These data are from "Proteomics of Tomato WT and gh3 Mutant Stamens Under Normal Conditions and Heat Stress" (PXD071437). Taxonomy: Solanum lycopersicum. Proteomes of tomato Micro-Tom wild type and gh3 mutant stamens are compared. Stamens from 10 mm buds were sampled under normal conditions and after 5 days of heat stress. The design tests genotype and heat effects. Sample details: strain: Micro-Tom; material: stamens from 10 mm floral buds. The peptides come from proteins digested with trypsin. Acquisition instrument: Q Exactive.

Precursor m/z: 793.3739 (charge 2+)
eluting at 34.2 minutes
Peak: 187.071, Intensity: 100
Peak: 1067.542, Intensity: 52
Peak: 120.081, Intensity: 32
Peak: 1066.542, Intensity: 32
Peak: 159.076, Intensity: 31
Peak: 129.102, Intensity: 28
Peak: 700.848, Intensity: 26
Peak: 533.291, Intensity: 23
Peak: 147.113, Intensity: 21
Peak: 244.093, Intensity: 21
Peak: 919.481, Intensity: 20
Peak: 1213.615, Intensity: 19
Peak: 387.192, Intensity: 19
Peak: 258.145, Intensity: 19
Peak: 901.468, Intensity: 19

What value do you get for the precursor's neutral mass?
(m/z − 1.00728) × 2 = 1584.733 Da.

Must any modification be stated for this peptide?
No.

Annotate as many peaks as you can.
147.11: y1+, 533.29: y4+, 919.48: y7+, 1066.54: y8+, 1213.62: y9+, 187.07: b2+, 244.09: b3+, 129.10: y1-H2O+, 258.15: y2-H2O+, 387.19: y3-H2O+, 901.47: y7-H2O+, 159.08: a2+, 120.08: imm(F)

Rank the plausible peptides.
GEGEFFEEKKEEK (99%)

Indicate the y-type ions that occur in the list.
y1, y4, y7, y8 and y9.

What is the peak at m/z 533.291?
m/z 533.291 is labelled y4+, which refers to the last 4 residues (KEEK), charge 1+.